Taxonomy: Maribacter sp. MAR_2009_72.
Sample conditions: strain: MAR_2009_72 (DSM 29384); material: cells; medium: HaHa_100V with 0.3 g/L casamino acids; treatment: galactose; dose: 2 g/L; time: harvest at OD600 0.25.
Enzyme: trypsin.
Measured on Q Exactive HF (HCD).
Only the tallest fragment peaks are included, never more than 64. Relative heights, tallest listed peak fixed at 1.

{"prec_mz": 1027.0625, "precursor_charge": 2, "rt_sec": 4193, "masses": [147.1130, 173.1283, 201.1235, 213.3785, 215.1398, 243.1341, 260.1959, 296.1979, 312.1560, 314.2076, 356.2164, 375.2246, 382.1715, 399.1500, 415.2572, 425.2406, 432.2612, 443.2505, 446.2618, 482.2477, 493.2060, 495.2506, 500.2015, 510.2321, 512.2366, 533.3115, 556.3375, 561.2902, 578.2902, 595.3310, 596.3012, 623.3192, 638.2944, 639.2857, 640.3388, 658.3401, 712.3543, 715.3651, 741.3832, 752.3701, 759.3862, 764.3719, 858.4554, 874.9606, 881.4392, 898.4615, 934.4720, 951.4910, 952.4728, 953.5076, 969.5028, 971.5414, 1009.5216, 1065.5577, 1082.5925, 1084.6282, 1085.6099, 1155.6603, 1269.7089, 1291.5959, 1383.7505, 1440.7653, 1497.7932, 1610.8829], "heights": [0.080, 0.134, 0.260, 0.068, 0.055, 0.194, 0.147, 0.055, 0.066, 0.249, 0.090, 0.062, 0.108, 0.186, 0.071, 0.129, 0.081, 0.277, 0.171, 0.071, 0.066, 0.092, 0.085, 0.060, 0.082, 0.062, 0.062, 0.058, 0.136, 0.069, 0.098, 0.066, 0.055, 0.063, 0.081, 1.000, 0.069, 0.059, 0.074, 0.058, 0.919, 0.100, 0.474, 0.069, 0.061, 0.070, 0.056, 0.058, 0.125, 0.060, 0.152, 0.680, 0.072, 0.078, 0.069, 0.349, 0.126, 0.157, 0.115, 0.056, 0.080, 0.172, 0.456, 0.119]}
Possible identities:
1) SLLELGGNNAIIVTPDADLK [low, 50%]
2) SLLELGGNNAIIVTPDADIK [low, 50%]
Leucine and isoleucine cannot be told apart here.
Peak annotations for the leading candidate:
- 147.1130: y1
- 173.1283: a2
- 201.1235: b2
- 215.1398: int LE-CO
- 243.1341: int LE
- 260.1959: y2
- 296.1979: b3-H2O
- 314.2076: b3
- 356.2164: int LLE
- 375.2246: y3
- 399.1500: int PDAD
- 415.2572: a4
- 425.2406: b4-H2O
- 443.2505: b4
- 446.2618: y4
- 512.2366: int PDADL
- 556.3375: b5
- 561.2902: y5
- 640.3388: y6-H2O
- 658.3401: y6
- 741.3832: y7-H2O
- 759.3862: y7
- 858.4554: y8
- 881.4392: b9-NH3
- 898.4615: b9
- 951.4910: b10-H2O
- 952.4728: b10-NH3
- 969.5028: b10
- 971.5414: y9
- 1065.5577: b11-NH3
- 1082.5925: b11
- 1084.6282: y10
- 1155.6603: y11
- 1269.7089: y12
- 1383.7505: y13
- 1440.7653: y14
- 1497.7932: y15
- 1610.8829: y16